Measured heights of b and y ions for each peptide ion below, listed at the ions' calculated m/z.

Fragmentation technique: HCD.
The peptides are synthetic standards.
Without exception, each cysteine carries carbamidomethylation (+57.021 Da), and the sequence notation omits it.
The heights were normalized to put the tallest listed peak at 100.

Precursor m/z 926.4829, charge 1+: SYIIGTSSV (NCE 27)
{118.086, 1} [y1]
{205.118, 5} [y2]
{251.103, 33} [b2]
{292.150, 7} [y3]
{364.187, 100} [b3]
{393.198, 6} [y4]
{450.219, 18} [y5]
{477.271, 22} [b4]
{534.292, 15} [b5]
{563.304, 55} [y6]
{635.340, 18} [b6]
{676.388, 14} [y7]
{722.372, 6} [b7]
{809.404, 3} [b8]
{839.451, 1} [y8]

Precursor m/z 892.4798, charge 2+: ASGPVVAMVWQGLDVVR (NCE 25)
{175.119, 12} [y1]
{274.187, 5} [y2]
{313.151, 3} [b4]
{373.256, 7} [y3]
{412.219, 20} [b5]
{488.283, 16} [y4]
{511.287, 43} [b6]
{536.301, 10} [y9(2+)]
{582.325, 22} [b7]
{658.388, 39} [y6]
{686.874, 4} [y12(2+)]
{713.365, 22} [b8]
{784.935, 8} [y14(2+)]
{786.447, 27} [y7]
{812.433, 28} [b9]
{813.445, 18} [y15(2+)]
{972.526, 90} [y8]
{998.513, 5} [b10]
{1071.595, 54} [y9]
{1126.571, 10} [b11]
{1183.593, 44} [b12]
{1202.635, 51} [y10]
{1273.672, 100} [y11]
{1372.741, 33} [y12]

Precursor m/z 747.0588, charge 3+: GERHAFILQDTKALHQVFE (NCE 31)
{148.060, 30} [y1]
{187.071, 2} [b2]
{276.138, 6} [b5(2+)]
{295.129, 74} [y2]
{343.172, 14} [b3]
{349.672, 72} [b6(2+)]
{394.197, 5} [y3]
{406.214, 100} [b7(2+)]
{462.756, 68} [b8(2+)]
{480.231, 7} [b4]
{522.256, 6} [y4]
{526.785, 34} [b9(2+)]
{536.793, 8} [y9(2+)]
{551.268, 20} [b5]
{584.299, 33} [b10(2+)]
{634.823, 11} [b11(2+)]
{659.315, 19} [y5]
{698.337, 58} [b6]
{698.870, 11} [b12(2+)]
{714.878, 4} [y12(2+)]
{734.389, 17} [b13(2+)]
{772.399, 4} [y6]
{790.931, 18} [b14(2+)]
{811.421, 61} [b7]
{843.436, 10} [y7]
{859.460, 98} [b15(2+)]
{923.490, 41} [b16(2+)]
{924.505, 54} [b8]
{971.531, 7} [y8]
{973.024, 21} [b17(2+)]
{1052.564, 8} [b9]
{1072.579, 7} [y9]
{1167.591, 21} [b10]
{1187.605, 11} [y10]
{1268.638, 4} [b11]
{1315.664, 7} [y11]
{1428.748, 3} [y12]

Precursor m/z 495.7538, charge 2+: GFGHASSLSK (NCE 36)
{147.113, 67} [y1]
{205.097, 27} [b2]
{234.145, 100} [y2]
{262.119, 4} [b3]
{347.229, 11} [y3]
{365.198, 53} [y7(2+)]
{393.709, 34} [y8(2+)]
{399.178, 23} [b4]
{434.261, 12} [y4]
{467.243, 12} [y9(2+)]
{470.215, 31} [b5]
{521.293, 35} [y5]
{557.247, 14} [b6]
{592.330, 70} [y6]
{644.279, 25} [b7]
{729.389, 18} [y7]
{757.363, 9} [b8]
{786.410, 30} [y8]
{844.395, 3} [b9]

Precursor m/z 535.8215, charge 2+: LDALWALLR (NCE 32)
{175.119, 9} [y1]
{229.118, 48} [b2]
{288.203, 5} [y2]
{300.155, 55} [b3]
{329.705, 2} [y5(2+)]
{386.247, 2} [y6(2+)]
{401.287, 9} [y3]
{413.239, 3} [b4]
{472.324, 42} [y4]
{599.319, 2} [b5]
{658.404, 100} [y5]
{670.356, 1} [b6]
{771.488, 23} [y6]
{783.440, 1} [b7]
{842.525, 36} [y7]
{957.552, 23} [y8]

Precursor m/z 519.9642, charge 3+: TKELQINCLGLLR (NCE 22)
{175.119, 5} [y1]
{230.150, 6} [b2]
{286.200, 3} [y5(2+)]
{288.203, 6} [y2]
{300.671, 6} [b5(2+)]
{357.213, 4} [b6(2+)]
{359.193, 3} [b3]
{366.215, 6} [y6(2+)]
{401.287, 7} [y3]
{414.235, 9} [b7(2+)]
{423.237, 15} [y7(2+)]
{458.309, 100} [y4]
{472.277, 8} [b4]
{479.779, 12} [y8(2+)]
{494.250, 33} [b8(2+)]
{543.808, 5} [y9(2+)]
{550.792, 10} [b9(2+)]
{571.393, 25} [y5]
{579.303, 2} [b10(2+)]
{600.335, 20} [b5]
{664.871, 3} [y11(2+)]
{713.419, 12} [b6]
{731.423, 19} [y6]
{827.462, 4} [b7]
{845.466, 13} [y7]
{958.550, 2} [y8]
{987.493, 8} [b8]

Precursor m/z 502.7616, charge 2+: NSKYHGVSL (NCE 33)
{110.071, 4} [immonium H]
{132.102, 32} [y1]
{202.082, 17} [b2]
{219.134, 100} [y2]
{315.653, 8} [b5(2+)]
{318.202, 1} [y3]
{338.177, 1} [y6(2+)]
{344.164, 43} [b6(2+)]
{375.224, 2} [y4]
{393.698, 16} [b7(2+)]
{402.224, 6} [y7(2+)]
{437.214, 20} [b8(2+)]
{445.740, 22} [y8(2+)]
{493.241, 8} [b4]
{512.283, 18} [y5]
{630.299, 14} [b5]
{675.346, 13} [y6]
{687.321, 31} [b6]
{786.389, 23} [b7]
{803.441, 21} [y7]
{873.421, 5} [b8]
{890.473, 20} [y8]

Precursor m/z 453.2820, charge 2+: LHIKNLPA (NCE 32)
{187.108, 100} [y2]
{251.150, 55} [b2]
{300.192, 3} [y3]
{303.690, 1} [b5(2+)]
{360.232, 2} [b6(2+)]
{364.234, 16} [b3]
{396.740, 24} [y7(2+)]
{408.758, 4} [b7(2+)]
{414.235, 1} [y4]
{492.329, 2} [b4]
{542.330, 8} [y5]
{606.372, 21} [b5]
{655.414, 11} [y6]
{719.456, 21} [b6]
{792.473, 2} [y7]

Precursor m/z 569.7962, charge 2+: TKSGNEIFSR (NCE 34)
{175.119, 9} [y1]
{230.150, 21} [b2]
{262.151, 3} [y2]
{317.182, 5} [b3]
{409.219, 8} [y3]
{519.272, 17} [y9(2+)]
{522.303, 6} [y4]
{651.346, 5} [y5]
{765.389, 5} [y6]
{822.410, 18} [y7]
{909.442, 100} [y8]

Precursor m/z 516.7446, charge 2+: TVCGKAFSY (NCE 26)
{182.081, 12} [y1]
{201.123, 32} [b2]
{269.113, 8} [y2]
{361.154, 4} [b3]
{416.687, 21} [y7(2+)]
{426.208, 1} [b8(2+)]
{466.221, 5} [y8(2+)]
{487.219, 1} [y4]
{546.270, 1} [b5]
{615.314, 1} [y5]
{617.308, 2} [b6]
{672.335, 17} [y6]
{764.376, 5} [b7]
{832.366, 100} [y7]
{851.408, 6} [b8]
{931.434, 2} [y8]

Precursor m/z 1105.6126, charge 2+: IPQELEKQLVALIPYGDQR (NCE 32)
{175.119, 11} [y1]
{211.144, 6} [b2]
{303.178, 51} [y2]
{339.203, 4} [b3]
{468.245, 23} [b4]
{475.226, 3} [y4]
{581.329, 7} [b5]
{710.372, 15} [b6]
{735.342, 100} [y6]
{750.930, 3} [y13(2+)]
{838.467, 11} [b7]
{848.426, 24} [y7]
{961.510, 10} [y8]
{966.525, 17} [b8]
{1000.544, 2} [y17(2+)]
{1032.547, 41} [y9]
{1049.071, 25} [y18(2+)]
{1079.609, 13} [b9]
{1131.616, 30} [y10]
{1178.678, 13} [b10]
{1244.700, 26} [y11]
{1249.715, 9} [b11]
{1362.799, 14} [b12]
{1372.758, 28} [y12]
{1475.883, 15} [b13]
{1500.853, 16} [y13]
{1629.896, 12} [y14]
{1742.980, 4} [y15]